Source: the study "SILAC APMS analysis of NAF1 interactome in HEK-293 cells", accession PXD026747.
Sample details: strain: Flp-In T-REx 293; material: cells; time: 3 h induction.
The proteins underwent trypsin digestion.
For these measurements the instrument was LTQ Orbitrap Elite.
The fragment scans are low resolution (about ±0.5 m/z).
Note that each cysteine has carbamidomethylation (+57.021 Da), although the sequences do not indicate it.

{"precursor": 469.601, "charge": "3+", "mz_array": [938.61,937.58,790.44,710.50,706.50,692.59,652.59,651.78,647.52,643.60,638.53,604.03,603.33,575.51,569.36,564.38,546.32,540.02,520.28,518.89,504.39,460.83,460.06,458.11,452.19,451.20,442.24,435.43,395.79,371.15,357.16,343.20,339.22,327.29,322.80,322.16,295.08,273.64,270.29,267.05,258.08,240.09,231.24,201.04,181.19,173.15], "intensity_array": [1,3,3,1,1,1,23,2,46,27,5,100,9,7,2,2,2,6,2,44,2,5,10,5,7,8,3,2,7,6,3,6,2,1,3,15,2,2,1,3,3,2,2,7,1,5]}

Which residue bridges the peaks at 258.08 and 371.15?
The difference is 113.07, which corresponds to leucine or isoleucine (L/I), residue mass 113.08.

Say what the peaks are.
y5^2+: 322.16
y6: 790.44
y6^2+: 395.79
y7: 937.58
y8^2+: 518.89
y9^2+: 575.51
y10^2+: 604.03
y11^2+: 647.52
b2: 201.04
b3: 258.08
b4: 371.15
y7-18^2+: 460.06
b3-18: 240.09
a2: 173.15
a4: 343.20
a5: 442.24
y7 13C: 938.61

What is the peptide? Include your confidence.
LSGLVFFPHLDR[Label:13C(6)] [secure, 99%]

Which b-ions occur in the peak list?
b2, b3 and b4.

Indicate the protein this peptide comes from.
Nuclease EXOG, mitochondrial (EXOG, Q9Y2C4), residues 275 to 286.